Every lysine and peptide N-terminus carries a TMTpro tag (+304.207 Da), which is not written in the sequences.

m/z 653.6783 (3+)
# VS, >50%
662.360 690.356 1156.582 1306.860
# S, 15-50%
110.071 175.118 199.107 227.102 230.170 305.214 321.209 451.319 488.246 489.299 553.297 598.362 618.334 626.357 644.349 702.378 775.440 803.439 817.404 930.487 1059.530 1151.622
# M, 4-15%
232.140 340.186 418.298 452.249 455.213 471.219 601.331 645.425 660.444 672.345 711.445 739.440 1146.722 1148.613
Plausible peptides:
  M[+15.9949]THLPELDTLPSER - 99%
Calculated mass: 1958.0104 Da | Matched intensity: 70% | Protein match: SEC24 homolog B, COPII coat complex component (Sec24b, Q80ZX0) | Location: 1179-1192 | Organism: Mus musculus
Peak annotations: 110.07 imm H | 175.12 y1 | 199.11 internal PE-CO | 227.10 internal PE | 305.21 whole tag | 340.19 internal LPE | 452.25 b1 | 455.21 internal PELD | 471.22 y4-NH3 | 488.25 y4 | 489.30 b2-CH4SO | 553.30 b2 | 601.33 y5 | 626.36 b3-CH4SO | 662.36 a3 | 672.35 b3-H2O | 690.36 b3 | 702.38 y6 | 739.44 b4-CH4SO | 775.44 a4 | 803.44 b4 | 817.40 y7 | 930.49 y8 | 1059.53 y9 | 1156.58 y10

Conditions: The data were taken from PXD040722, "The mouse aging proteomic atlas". Sampled organism(s): Mus musculus. Sample details: strain: C57BL/6J; genotype: wild type; mixed in run: ages 6, 15, 24 and 30 months. Proteolytic enzyme: trypsin. Acquisition was done on Orbitrap Fusion Lumos.